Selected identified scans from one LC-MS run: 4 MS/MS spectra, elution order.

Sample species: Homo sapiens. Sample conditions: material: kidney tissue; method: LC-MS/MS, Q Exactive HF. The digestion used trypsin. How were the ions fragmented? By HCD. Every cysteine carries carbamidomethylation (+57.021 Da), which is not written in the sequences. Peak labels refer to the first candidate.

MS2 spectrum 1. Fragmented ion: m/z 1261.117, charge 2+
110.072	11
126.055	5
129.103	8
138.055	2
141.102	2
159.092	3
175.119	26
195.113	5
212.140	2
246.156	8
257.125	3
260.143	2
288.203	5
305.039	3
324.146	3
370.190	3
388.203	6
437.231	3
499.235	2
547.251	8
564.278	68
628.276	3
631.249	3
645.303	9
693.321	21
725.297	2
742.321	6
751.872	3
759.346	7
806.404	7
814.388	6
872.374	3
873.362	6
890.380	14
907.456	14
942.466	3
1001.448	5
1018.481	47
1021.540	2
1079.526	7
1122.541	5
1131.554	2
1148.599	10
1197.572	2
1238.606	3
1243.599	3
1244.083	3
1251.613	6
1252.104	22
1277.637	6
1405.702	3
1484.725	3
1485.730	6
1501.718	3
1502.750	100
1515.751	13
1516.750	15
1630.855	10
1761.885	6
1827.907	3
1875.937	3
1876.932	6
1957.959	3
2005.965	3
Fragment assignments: 175.119 = y1 +R; 564.278 = y4 +PYE; 693.321 = y5 +E; 806.404 = y6 +L; 907.456 = y7 +T; 1148.599 = y9 +QL; 1277.637 = y10 +E; 1405.702 = y11 +Q; 1502.750 = y12 +P; 751.872 = y12++; 1630.855 = y13 +K; 1761.885 = y14 +M; 1875.937 = y15 +N; 260.143 = b2 +KM; 388.203 = b3 +Q; 645.303 = b5 +QE; 759.346 = b6 +N; 890.380 = b7 +M; 1018.481 = b8 +K; 1243.599 = b10 +PQ; 1827.907 = b15; 547.251 = y4-NH3; 1485.730 = y12-NH3; 1122.541 = y18-NH3++; 370.190 = b3-H2O; 499.235 = b4-NH3; 628.276 = b5-NH3; 742.321 = b6-NH3; 872.374 = b7-H2O; 873.362 = b7-NH3; 1001.448 = b8-NH3; 1251.613 = prec-H2O++; 1252.104 = prec-NH3++; 257.125 = QQ internal; 1876.932 = y15 isotope
First choice: KMQQENMKPQEQLTLEPYER via the M+1 peak
P(correct): 90%
Elemental formula: C107H174N30O36S2
Monoisotopic mass: 2519.2148 Da
Order not fixed by the main ion series: K1-M2, Q4-E5, Q12-L13, P17-E19

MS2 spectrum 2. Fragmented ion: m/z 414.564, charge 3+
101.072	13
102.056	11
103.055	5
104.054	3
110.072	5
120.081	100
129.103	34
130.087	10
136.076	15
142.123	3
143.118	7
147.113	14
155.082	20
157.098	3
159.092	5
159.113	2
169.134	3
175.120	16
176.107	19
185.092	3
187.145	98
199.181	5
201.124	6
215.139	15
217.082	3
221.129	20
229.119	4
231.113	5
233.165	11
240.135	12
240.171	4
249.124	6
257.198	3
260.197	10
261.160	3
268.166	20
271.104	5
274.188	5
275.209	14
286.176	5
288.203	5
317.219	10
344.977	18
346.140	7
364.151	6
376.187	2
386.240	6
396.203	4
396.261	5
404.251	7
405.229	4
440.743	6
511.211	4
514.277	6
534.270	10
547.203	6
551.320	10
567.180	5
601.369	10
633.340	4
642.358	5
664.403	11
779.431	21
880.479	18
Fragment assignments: 147.113 = y1 +K; 275.209 = y2 +K; 404.251 = y3 +E; 551.320 = y4 +F; 664.403 = y5 +L; 779.431 = y6 +D; 880.479 = y7 +T; 440.743 = y7++; 514.277 = y8++ +F; 215.139 = b2 +TL; 129.103 = y1-H2O; 130.087 = y1-NH3; 257.198 = y2-H2O; 386.240 = y3-H2O; 187.145 = a2; 201.124 = DL-CO internal; 217.082 = TD internal; 221.129 = FT-CO internal; 229.119 = DL internal; 231.113 = FT-H2O internal; 233.165 = LF-CO internal; 249.124 = FT internal; 261.160 = LF internal; 346.140 = FTD-H2O internal; 364.151 = FTD internal; 376.187 = DLF internal; 102.056 = E immonium; 120.081 = F immonium
First choice: TLFTDLFEKK
P(correct): 99%
Elemental formula: C59H92N12O17
Monoisotopic mass: 1240.6703 Da
Order not fixed by the main ion series: T1-L2

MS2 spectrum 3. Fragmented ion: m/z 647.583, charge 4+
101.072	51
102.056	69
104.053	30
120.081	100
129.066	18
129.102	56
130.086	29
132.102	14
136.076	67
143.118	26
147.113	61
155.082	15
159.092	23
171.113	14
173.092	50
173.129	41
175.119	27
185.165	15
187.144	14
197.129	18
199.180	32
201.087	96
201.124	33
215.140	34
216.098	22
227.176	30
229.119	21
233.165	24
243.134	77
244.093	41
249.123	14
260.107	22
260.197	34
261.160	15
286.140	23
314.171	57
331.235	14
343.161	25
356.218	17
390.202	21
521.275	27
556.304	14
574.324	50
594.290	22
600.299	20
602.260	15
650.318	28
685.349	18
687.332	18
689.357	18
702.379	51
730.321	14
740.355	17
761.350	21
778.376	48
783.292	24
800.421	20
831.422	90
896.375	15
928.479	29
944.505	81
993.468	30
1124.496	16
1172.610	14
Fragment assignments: 147.113 = y1 +K; 260.197 = y2 +L; 331.235 = y3 +A; 574.324 = y5 +NE; 702.379 = y6 +Q; 831.422 = y7 +E; 944.505 = y8 +L; 1172.610 = y10 +DI; 600.299 = b5; 687.332 = b6 +S; 800.421 = b7 +L; 928.479 = b8 +Q; 594.290 = b10++ +MQ; 129.102 = y1-H2O; 130.086 = y1-NH3; 556.304 = y5-H2O; 685.349 = y6-NH3; 343.161 = VQD internal; 356.218 = ILE internal; 101.072 = Q immonium; 102.056 = E immonium; 104.053 = M immonium
First choice: VNKEESLQMQVQDILEQNEALK via the M+1 peak
P(correct): 90%
Elemental formula: C109H184N30O40S
Monoisotopic mass: 2585.3007 Da
Order not fixed by the main ion series: V1-E5, M9-Q10, V11-Q12, D13-I14, N18-E19
Another precursor seems to contribute: AELLEFLESQQENM(ox)IK (3+, m/z 646.66): 201.087 = b2; 314.171 = b3; 521.275 = y4; 650.318 = y5; 778.376 = y6; 993.468 = y8

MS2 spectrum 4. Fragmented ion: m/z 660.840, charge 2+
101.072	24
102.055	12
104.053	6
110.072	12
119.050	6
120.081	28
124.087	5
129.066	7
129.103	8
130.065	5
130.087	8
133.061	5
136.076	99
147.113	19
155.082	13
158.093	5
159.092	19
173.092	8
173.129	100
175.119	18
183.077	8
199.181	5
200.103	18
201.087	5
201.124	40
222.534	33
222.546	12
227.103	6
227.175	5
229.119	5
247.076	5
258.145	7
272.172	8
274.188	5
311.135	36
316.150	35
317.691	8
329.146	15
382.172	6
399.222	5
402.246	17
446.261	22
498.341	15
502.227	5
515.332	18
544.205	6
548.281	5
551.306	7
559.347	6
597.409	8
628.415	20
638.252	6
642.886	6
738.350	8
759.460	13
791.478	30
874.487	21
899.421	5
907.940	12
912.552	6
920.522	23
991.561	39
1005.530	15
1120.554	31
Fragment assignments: 175.119 = y1 +R; 274.188 = y2 +V; 402.246 = y3 +Q; 515.332 = y4 +L; 628.415 = y5 +L; 791.478 = y6 +Y; 920.522 = y7 +E; 991.561 = y8 +A; 201.087 = b2 +EA; 329.146 = b3 +Q; 158.093 = y1-NH3; 551.306 = y9-H2O++; 183.077 = b2-H2O; 311.135 = b3-H2O; 382.172 = b4-H2O; 102.055 = a1; 173.092 = a2; 101.072 = Q immonium; 136.076 = Y immonium
First choice: EAQAEYLLQVR via the M+1 peak
P(correct): 90%
Elemental formula: C58H94N16O19
Monoisotopic mass: 1318.6881 Da
Order not fixed by the main ion series: E1-A2
Another precursor seems to contribute: SLDMDSIIAEVK (2+, m/z 660.84): 147.113 = y1; 201.124 = b2; 316.150 = b3; 446.261 = y4; 559.347 = y5; 759.460 = y7; 874.487 = y8; 1005.530 = y9; 1120.554 = y10